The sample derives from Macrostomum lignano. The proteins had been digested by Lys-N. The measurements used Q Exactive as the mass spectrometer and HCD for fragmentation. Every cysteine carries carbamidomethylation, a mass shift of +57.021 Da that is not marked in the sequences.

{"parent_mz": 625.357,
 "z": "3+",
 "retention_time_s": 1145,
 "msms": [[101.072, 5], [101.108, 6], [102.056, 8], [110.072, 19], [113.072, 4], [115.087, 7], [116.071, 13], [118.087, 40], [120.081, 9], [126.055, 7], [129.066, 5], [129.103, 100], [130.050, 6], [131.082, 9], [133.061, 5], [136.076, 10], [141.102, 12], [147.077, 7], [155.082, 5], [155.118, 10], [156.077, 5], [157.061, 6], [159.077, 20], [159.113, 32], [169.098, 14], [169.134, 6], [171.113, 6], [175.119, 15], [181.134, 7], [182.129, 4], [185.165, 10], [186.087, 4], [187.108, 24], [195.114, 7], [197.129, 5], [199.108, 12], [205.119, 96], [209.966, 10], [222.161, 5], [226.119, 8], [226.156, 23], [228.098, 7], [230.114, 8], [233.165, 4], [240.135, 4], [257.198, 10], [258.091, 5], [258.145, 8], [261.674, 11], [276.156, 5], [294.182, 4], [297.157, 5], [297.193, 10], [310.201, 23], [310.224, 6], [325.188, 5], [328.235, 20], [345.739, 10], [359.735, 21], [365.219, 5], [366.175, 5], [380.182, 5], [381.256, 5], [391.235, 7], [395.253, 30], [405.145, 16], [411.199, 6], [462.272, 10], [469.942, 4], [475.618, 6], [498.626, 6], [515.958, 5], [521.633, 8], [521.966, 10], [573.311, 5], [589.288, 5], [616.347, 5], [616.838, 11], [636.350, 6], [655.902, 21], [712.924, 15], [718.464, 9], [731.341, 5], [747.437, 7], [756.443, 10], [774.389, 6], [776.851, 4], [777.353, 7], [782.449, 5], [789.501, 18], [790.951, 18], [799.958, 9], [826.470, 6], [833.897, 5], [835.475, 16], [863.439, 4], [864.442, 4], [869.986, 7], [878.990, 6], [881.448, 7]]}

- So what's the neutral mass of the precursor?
  1873.049 Da, where the mass equals 3 times (m/z − 1.00728).

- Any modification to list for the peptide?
  No reportable modification.

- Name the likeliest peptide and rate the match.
  KKAPPPVAPKPGAANSSASV
Confidence: confident

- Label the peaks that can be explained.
  118.087	y1 +V
205.119	y2 +S
276.156	y3 +A
257.198	b2 +KK
129.103	b2^2+
328.235	b3 +A
261.674	b5^2+ +PP
310.201	b6^2+ +P
718.464	b7 +V
359.735	b7^2+
789.501	b8 +A
395.253	b8^2+
655.902	b14^2+
712.924	b15^2+ +N
756.443	b16^2+ +S
799.958	b17^2+ +S
835.475	b18^2+ +A
878.990	b19^2+ +S
187.108	y2-H2O
258.145	y3-H2O
310.224	b3-H2O
747.437	b16-H2O^2+
790.951	b17-H2O^2+
826.470	b18-H2O^2+
869.986	b19-H2O^2+
101.108	a1
101.072	int GA-CO
129.066	int GA
131.082	int SA-CO
141.102	int AP-CO
155.082	int PG
159.077	int SA
169.098	int AP
169.134	int PV-CO
171.113	int VA
186.087	int AN
195.114	int PP
197.129	int PV
226.119	int PGA
226.156	int PK
294.182	int PPV
297.157	int PGAA
297.193	int KAP
365.219	int PPVA
391.235	int PPPV
411.199	int PGAAN
462.272	int PPPVA